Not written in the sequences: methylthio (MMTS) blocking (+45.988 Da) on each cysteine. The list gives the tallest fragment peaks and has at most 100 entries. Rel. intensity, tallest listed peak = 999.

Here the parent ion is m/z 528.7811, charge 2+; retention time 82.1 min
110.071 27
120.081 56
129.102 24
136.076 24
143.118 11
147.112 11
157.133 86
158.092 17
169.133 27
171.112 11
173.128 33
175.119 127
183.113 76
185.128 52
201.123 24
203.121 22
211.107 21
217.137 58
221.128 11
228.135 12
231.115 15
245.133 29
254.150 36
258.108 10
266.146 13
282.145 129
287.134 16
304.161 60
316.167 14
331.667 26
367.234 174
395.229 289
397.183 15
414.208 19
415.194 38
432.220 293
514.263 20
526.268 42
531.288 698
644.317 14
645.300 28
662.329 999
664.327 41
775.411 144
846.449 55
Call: [-17.0265]-QVALMVQER
Probability correct: 99%
Next best: none found
Mods: cyclisation to pyroglutamate on the N-terminus
Formula: C45H77N13O14S
Precursor error: +4.0 ppm
Explained intensity: 93%
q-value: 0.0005
From protein: Alpha-aminoadipic semialdehyde dehydrogenase (Aldh7a1, Q64057)
Protein positions: 281-289
Species: Rattus norvegicus
Measured neutral mass: 1055.548 Da
Fragment ions: {"y1": 175.119, "y2": 304.161, "y3": 432.220, "y4": 531.288, "y4++": 266.146, "y5": 662.329, "y5++": 331.667, "y6": 775.411, "y7": 846.449, "b2": 211.107, "b3": 282.145, "b4": 395.229, "b5": 526.268, "y1-NH3": 158.092, "y2-NH3": 287.134, "y3-H2O": 414.208, "y3-NH3": 415.194, "y4-NH3": 514.263, "y5-H2O": 644.317, "y5-NH3": 645.300, "a2": 183.113, "a3": 254.150, "a4": 367.234, "int VA-CO": 143.118, "int AL-CO": 157.133, "int VA": 171.112, "int AL": 185.128, "int MV-CO": 203.121, "int LM-CO": 217.137, "int VQ": 228.135, "int MV": 231.115, "int LM": 245.133, "int QE": 258.108, "int ALM": 316.167}

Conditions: The sample was prepared from Rattus norvegicus. Liver powder solubilised in 1% SDS, reduced with TCEP, alkylated with MMTS, SP4 cleanup, Lys-C/trypsin digestion, C18 desalting; 50 cm C18 nanoLC, 120 min gradient, Orbitrap Exploris 480 DDA with FAIMS (-40/-60 V). The proteins underwent trypsin digestion. Mass spectrometer Orbitrap Exploris 480, fragmentation HCD.